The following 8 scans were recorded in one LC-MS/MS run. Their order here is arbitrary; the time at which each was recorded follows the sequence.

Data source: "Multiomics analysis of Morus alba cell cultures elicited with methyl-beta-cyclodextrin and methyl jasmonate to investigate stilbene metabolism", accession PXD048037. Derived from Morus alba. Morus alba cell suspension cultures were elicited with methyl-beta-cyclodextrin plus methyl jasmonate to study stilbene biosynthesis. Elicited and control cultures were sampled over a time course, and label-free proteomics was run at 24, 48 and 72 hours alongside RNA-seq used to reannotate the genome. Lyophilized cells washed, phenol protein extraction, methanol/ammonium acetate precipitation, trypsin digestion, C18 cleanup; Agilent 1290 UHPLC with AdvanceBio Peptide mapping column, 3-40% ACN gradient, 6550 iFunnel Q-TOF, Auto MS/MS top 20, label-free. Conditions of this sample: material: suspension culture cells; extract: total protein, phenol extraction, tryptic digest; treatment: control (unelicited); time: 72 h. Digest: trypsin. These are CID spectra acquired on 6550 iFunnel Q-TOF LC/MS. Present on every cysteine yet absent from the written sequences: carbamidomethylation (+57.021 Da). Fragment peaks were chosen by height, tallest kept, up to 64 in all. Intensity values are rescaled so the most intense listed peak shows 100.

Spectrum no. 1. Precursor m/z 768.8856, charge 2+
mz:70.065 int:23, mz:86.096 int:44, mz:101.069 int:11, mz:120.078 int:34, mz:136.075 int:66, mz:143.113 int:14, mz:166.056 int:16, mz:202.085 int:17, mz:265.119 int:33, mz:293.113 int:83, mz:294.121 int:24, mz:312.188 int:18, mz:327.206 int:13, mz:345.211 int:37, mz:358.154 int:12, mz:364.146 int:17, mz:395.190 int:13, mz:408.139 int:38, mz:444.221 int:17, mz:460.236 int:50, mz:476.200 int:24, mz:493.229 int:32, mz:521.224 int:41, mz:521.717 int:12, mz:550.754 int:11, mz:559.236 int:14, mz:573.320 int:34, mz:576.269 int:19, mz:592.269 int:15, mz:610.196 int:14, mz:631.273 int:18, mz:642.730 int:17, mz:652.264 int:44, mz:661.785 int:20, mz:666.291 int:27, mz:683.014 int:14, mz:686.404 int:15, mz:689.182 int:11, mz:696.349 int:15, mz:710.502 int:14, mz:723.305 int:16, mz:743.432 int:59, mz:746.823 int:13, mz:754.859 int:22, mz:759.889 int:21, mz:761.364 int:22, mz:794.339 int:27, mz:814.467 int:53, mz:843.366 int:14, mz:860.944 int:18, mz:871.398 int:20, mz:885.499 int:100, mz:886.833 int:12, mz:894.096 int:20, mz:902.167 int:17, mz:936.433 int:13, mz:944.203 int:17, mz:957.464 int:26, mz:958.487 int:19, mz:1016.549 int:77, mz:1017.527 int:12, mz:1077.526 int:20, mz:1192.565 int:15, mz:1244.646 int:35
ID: YEDLMAAGIIDPTK
Match confidence: confident
Peak annotations: 70.07 is P immonium | 86.10 is L/I immonium | 136.08 is Y immonium | 265.12 is a2+ | 293.11 is b2+ | 327.21 is y3-H2O+ | 345.21 is y3+ | 408.14 is b3+ | 460.24 is y4+ | 493.23 is a4+ | 521.22 is b4+ | 573.32 is y5+ | 652.26 is b5+ | 686.40 is y6+ | 723.31 is b6+ | 743.43 is y7+ | 759.89 is precursor-H2O++ | 794.34 is b7+ | 814.47 is y8+ | 885.50 is y9+ | 1016.55 is y10+ | 1077.53 is b10+ | 1192.57 is b11+ | 1244.65 is y12+
Recorded at 67.2 min

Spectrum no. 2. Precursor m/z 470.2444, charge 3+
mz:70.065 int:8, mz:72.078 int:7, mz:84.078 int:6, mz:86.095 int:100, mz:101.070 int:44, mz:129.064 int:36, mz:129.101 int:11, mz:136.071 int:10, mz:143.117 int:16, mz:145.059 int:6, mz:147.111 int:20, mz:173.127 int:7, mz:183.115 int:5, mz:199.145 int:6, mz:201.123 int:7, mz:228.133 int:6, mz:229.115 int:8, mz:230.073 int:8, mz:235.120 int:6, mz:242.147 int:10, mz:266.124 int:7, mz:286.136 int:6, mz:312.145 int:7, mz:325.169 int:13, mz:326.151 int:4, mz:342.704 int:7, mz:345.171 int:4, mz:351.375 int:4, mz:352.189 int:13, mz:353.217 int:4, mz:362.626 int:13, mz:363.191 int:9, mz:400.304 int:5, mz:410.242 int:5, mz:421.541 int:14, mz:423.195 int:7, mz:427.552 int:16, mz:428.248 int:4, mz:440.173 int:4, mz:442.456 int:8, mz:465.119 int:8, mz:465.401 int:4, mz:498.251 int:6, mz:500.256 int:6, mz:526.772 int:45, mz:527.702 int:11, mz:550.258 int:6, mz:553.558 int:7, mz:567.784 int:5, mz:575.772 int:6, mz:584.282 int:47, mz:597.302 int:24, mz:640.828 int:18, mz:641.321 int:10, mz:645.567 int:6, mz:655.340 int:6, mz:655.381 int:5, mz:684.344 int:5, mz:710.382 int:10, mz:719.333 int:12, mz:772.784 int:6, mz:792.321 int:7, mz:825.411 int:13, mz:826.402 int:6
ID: GALDGGLDIPHSEK
Match confidence: fairly confident
Peak annotations: 70.07 is P immonium | 86.10 is L/I immonium | 101.07 is a2+ | 129.06 is b2+ | 129.10 is y1-H2O+ | 147.11 is y1+ | 228.13 is int(GGL) | 235.12 is int(PH) | 242.15 is b3+ | 345.17 is y3-H2O+ | 363.19 is y3+ | 427.55 is y12+++ | 500.26 is y4+ | 526.77 is y10++ | 575.77 is y11-NH3++ | 584.28 is y11++ | 597.30 is y5+ | 640.83 is y12++ | 710.38 is y6+ | 825.41 is y7+
Recorded at 43.4 min

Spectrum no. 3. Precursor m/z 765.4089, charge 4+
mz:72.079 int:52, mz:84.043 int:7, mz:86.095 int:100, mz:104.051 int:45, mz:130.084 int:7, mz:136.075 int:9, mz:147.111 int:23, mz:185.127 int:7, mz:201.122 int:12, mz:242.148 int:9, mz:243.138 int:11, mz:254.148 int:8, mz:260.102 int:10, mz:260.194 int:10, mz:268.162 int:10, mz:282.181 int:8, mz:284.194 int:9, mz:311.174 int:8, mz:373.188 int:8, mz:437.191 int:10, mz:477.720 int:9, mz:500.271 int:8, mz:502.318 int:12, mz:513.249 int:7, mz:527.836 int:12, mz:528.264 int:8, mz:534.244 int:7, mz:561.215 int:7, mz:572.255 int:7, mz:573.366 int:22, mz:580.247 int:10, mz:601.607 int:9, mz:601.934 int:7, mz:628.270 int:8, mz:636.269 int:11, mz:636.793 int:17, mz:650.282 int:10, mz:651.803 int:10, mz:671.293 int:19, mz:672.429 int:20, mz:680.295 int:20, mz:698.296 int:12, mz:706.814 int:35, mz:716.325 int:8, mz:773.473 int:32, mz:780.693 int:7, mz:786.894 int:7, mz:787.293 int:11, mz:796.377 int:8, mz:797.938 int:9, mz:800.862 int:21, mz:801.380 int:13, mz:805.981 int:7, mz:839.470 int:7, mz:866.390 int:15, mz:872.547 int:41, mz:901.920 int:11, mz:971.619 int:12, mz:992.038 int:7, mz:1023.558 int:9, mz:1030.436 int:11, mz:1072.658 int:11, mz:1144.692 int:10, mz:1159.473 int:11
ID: YMQQHNEVELSALGMAIATVVTVAEILK
Match confidence: confident
Peak annotations: 72.08 is V immonium | 84.04 is E-H2O immonium | 86.10 is L/I immonium | 104.05 is M immonium | 130.08 is y1-NH3+ | 136.08 is Y immonium | 147.11 is y1+ | 185.13 is int(AL) | 201.12 is int(LS) | 242.15 is int(ALG) | 260.19 is y2+ | 373.19 is int(ALGM) | 502.32 is y4+ | 527.84 is y10-H2O++ | 573.37 is y5+ | 580.25 is b9++ | 628.27 is b10-NH3++ | 636.79 is b10++ | 671.29 is b11-H2O++ | 672.43 is y6+ | 680.30 is b11++ | 706.81 is b12-H2O++ | 773.47 is y7+ | 800.86 is b14++ | 805.98 is y16-H2O++ | 866.39 is b15++ | 872.55 is y8+ | 901.92 is b16++ | 971.62 is y9+ | 1030.44 is b8+ | 1072.66 is y10+ | 1159.47 is b9+
Recorded at 143.9 min

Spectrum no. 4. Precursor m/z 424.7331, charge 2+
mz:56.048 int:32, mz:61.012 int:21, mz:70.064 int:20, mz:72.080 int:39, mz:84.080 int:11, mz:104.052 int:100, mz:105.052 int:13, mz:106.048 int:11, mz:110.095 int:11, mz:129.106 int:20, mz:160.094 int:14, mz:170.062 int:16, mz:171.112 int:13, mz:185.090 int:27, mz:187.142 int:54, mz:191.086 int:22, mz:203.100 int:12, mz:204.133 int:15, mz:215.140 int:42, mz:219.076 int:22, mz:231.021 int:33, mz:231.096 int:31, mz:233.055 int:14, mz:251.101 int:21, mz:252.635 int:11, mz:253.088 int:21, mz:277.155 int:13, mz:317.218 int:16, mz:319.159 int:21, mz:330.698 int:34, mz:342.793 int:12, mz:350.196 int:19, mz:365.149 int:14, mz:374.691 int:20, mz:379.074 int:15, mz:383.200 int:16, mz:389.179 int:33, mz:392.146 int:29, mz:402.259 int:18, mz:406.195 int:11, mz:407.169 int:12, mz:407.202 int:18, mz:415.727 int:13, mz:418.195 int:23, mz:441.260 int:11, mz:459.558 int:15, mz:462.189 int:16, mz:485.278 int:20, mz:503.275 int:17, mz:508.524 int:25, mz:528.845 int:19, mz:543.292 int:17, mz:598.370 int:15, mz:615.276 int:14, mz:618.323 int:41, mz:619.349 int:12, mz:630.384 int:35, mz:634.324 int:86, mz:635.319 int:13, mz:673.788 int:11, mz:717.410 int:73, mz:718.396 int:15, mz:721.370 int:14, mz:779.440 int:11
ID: MSDVVLGK
Match confidence: fairly confident
Peak annotations: 72.08 is V immonium | 84.08 is K-NH3 immonium | 104.05 is M immonium | 191.09 is a2+ | 204.13 is y2+ | 219.08 is b2+ | 317.22 is y3+ | 415.73 is precursor-H2O++ | 630.38 is y6+ | 717.41 is y7+
Recorded at 30.0 min

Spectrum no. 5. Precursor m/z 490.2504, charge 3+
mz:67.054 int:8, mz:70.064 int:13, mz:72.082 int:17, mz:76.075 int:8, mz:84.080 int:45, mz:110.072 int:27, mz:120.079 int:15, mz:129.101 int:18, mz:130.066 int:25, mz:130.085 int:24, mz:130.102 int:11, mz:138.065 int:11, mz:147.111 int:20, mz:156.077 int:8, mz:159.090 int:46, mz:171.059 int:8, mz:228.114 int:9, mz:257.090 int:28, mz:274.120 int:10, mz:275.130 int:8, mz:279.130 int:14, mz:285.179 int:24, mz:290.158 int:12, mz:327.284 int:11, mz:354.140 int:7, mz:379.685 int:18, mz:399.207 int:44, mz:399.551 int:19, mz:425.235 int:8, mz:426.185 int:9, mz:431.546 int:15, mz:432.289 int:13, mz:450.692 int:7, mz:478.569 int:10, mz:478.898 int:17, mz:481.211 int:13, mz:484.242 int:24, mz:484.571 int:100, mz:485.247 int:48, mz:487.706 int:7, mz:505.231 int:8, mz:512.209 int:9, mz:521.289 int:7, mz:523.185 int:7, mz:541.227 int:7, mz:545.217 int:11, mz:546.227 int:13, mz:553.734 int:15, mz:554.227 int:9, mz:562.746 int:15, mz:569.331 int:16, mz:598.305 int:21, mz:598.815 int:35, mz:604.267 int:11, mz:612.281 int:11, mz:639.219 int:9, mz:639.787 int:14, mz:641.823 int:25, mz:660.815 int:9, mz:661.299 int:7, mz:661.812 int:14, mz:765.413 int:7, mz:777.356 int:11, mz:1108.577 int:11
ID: WSHEFVNHSVVK
Match confidence: confident
Peak annotations: 72.08 is V immonium | 84.08 is K-NH3 immonium | 110.07 is H immonium | 120.08 is F immonium | 129.10 is y1-H2O+ | 130.09 is y1-NH3+ | 147.11 is y1+ | 159.09 is W immonium | 274.12 is b2+ | 285.18 is y5++ | 354.14 is int(SHE) | 399.21 is y10+++ | 432.29 is y4+ | 450.69 is b7++ | 484.24 is precursor-H2O+++ | 484.57 is precursor-NH3+++ | 553.73 is b9-H2O++ | 554.23 is b9-NH3++ | 562.75 is b9++ | 569.33 is y5+ | 598.31 is y10++ | 612.28 is b10++ | 641.82 is y11++ | 661.81 is b11++ | 765.41 is y7-NH3+
Recorded at 32.7 min

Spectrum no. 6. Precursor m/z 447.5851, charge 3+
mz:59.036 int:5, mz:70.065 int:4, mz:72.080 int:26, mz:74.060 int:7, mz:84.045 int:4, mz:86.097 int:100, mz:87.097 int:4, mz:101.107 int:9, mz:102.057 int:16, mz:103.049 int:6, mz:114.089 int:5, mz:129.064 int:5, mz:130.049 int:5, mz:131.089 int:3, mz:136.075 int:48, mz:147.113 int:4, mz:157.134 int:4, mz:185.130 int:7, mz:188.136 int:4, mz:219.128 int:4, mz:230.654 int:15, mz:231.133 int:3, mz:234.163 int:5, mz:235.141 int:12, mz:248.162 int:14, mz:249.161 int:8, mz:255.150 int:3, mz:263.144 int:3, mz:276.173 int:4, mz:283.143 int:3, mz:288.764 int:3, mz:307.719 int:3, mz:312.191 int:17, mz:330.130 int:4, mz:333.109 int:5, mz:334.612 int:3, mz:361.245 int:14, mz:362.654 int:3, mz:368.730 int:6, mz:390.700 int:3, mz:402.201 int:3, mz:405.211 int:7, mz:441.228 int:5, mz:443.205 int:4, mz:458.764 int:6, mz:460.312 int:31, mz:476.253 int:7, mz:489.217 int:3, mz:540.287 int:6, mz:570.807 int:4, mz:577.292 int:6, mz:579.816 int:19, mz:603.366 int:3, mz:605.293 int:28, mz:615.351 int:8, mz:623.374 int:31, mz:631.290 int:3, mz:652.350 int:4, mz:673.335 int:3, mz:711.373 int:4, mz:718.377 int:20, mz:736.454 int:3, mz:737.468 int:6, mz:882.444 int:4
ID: KFEAEIYVLTK
Match confidence: confident
Peak annotations: 72.08 is V immonium | 74.06 is y1++ | 84.05 is E-H2O immonium | 86.10 is L/I immonium | 101.11 is a1+ | 102.06 is E immonium | 136.08 is Y immonium | 147.11 is y1+ | 231.13 is y2-NH3+ | 248.16 is y2+ | 276.17 is b2+ | 312.19 is y5++ | 330.13 is int(EAE) | 361.25 is y3+ | 368.73 is y6++ | 405.21 is b3+ | 441.23 is b7++ | 460.31 is y4+ | 476.25 is b4+ | 605.29 is b5+ | 623.37 is y5+ | 718.38 is b6+ | 736.45 is y6+
Recorded at 57.4 min

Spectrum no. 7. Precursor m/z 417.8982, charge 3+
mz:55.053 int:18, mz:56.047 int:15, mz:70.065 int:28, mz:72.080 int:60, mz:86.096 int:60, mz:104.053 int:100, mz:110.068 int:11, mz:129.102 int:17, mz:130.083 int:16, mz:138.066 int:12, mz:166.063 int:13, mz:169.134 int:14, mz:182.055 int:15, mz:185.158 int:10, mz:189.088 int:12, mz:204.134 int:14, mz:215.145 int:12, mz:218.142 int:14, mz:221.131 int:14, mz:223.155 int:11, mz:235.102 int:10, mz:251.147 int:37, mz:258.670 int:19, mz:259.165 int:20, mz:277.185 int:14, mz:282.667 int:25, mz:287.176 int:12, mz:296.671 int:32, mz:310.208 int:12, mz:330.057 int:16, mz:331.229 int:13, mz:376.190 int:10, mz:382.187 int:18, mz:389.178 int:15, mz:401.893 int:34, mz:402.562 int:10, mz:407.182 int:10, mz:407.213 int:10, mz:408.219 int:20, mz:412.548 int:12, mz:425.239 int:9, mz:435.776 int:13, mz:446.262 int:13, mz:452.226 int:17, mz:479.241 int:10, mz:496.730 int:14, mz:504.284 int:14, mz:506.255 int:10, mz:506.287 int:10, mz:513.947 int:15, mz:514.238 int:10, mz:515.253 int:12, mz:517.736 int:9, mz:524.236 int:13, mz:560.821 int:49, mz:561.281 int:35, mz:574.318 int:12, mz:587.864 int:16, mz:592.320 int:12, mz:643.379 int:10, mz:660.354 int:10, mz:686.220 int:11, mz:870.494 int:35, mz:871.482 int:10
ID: MIHPIVDDLAK
Match confidence: confident
Peak annotations: 70.07 is P immonium | 72.08 is V immonium | 86.10 is L/I immonium | 104.05 is M immonium | 129.10 is y1-H2O+ | 296.67 is b5++ | 331.23 is y3+ | 382.19 is b3+ | 425.24 is int(PIVD) | 446.26 is y4+ | 452.23 is b8-H2O++ | 479.24 is b4+ | 504.28 is y9++ | 560.82 is y10++ | 561.28 is y5+ | 574.32 is b5-H2O+ | 592.32 is b5+ | 660.35 is y6+ | 870.49 is y8+
Recorded at 49.4 min

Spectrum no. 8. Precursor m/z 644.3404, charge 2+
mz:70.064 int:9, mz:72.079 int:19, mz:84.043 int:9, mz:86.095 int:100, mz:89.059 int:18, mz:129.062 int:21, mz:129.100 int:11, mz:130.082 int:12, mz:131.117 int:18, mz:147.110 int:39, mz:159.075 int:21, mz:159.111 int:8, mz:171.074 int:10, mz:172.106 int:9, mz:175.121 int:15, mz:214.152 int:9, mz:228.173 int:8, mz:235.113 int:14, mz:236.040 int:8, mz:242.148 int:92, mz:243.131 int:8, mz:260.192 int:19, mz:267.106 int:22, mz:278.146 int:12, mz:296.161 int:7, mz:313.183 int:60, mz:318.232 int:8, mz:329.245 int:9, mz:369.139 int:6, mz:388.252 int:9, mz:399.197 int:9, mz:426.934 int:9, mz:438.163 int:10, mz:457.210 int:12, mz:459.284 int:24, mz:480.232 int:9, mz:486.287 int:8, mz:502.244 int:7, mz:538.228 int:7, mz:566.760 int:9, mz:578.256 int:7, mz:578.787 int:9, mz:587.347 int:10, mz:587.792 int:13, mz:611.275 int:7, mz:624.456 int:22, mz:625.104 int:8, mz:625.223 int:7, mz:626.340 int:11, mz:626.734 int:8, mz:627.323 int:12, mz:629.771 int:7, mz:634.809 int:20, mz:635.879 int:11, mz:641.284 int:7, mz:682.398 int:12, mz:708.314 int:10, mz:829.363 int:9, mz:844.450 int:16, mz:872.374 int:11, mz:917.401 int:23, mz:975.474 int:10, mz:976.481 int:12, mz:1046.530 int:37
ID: LQAMEQQAQLK
Match confidence: confident
Peak annotations: 84.04 is E-H2O immonium | 86.10 is L/I immonium | 129.10 is y1-H2O+ | 147.11 is y1+ | 214.15 is a2+ | 242.15 is b2+ | 260.19 is y2+ | 296.16 is b3-NH3+ | 313.18 is b3+ | 388.25 is y3+ | 459.28 is y4+ | 578.79 is y10-H2O++ | 587.35 is y5+ | 587.79 is y10++ | 829.36 is b7+ | 844.45 is y7+ | 975.47 is y8+ | 976.48 is y8+ M+1 | 1046.53 is y9+
Recorded at 30.5 min